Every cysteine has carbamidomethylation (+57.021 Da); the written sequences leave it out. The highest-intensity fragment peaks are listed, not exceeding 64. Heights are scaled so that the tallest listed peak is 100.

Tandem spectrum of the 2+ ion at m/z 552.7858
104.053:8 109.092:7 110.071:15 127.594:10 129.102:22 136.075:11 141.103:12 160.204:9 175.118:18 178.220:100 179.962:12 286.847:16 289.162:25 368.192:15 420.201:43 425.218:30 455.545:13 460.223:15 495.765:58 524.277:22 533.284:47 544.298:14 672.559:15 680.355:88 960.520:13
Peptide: (pyro)-QAK(gg)FIMNR
Match probability: 0.99
Modifications: cyclisation to pyroglutamate on the N-terminus and a diglycine remnant of ubiquitin on K3
Theoretical neutral mass: 1103.5546 Da
Bonds covered: 5 of 7
Observed mass: 1103.557 Da
What each peak is: immonium M (104.053), y1 (175.118), y2 (289.162), y3 (420.201), b3 (425.218), y4 (533.284), y5 (680.355)

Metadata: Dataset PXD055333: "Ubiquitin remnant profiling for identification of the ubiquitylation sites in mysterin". Material from Homo sapiens was analysed. Sample conditions: strain: HEK293T; material: cells; genotype: mysterin RING finger and RZ finger mutant (H4014N/H4509A) overexpression; extract: K-ε-GG ubiquitin remnant peptide enrichment. Digestion enzyme: trypsin. Fragmentation by HCD; spectra measured on Orbitrap Fusion Lumos.